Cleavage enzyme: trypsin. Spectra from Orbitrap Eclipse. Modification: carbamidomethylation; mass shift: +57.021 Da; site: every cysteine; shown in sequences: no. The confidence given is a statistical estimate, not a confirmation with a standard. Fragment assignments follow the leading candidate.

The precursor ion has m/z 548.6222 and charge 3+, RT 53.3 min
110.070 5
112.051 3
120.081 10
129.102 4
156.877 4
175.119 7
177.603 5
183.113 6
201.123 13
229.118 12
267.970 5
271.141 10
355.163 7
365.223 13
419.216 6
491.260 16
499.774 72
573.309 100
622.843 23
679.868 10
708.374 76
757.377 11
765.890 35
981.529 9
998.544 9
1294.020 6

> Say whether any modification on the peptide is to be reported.
No modifications to list.

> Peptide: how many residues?
Number of residues: 15.

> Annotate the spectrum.
mz,ion
175.119,y1
365.223,y6(2+)
998.544,y9
499.774,y9(2+)
573.309,y10(2+)
622.843,y11(2+)
679.868,y12(2+)
708.374,y13(2+)
765.890,y14(2+)
229.118,b2
491.260,y9-NH3(2+)
757.377,y14-NH3(2+)
201.123,a2
271.141,internal GNV
120.081,immonium F

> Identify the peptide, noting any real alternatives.
LDGNVFPGDSTRPLR
Probability: 0.99